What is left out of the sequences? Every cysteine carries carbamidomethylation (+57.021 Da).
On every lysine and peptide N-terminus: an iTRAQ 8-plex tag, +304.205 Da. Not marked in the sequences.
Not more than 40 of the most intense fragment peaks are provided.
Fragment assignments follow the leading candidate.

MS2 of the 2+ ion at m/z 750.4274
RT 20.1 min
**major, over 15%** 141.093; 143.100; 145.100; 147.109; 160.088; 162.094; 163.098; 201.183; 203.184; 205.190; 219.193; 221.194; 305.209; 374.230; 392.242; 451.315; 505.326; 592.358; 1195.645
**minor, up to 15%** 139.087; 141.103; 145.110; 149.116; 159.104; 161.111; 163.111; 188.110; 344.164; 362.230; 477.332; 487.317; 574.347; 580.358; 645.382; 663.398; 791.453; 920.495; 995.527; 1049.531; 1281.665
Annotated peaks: 451.315 y(1) +K | 580.358 y(2) +E | 995.527 y(6) | 392.242 b(1) +S | 505.326 b(2) +L | 592.358 b(3) +S | 663.398 b(4) +A | 791.453 b(5) +Q | 920.495 b(6) +E | 1049.531 b(7) +E | 487.317 b(2)-18 | 574.347 b(3)-18 | 645.382 b(4)-18 | 477.332 a(2) | 305.209 intact tag
Best hit: SLSAQEEK (99%)
Theoretical neutral mass: 1498.8452 Da | Precursor mass error: -3.3 ppm | Cleavages seen: 7 of 7 | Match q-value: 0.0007 | From protein: Spectrin alpha chain, non-erythrocytic 1 (SPTAN1, Q13813) | Neutral mass: 1498.840 Da | Order not shown by the fragments: none

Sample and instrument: The sample was prepared from Homo sapiens. Recorded for this sample: material: uterosacral ligament connective tissue. enzyme=trypsin. The measurements were made on Q Exactive.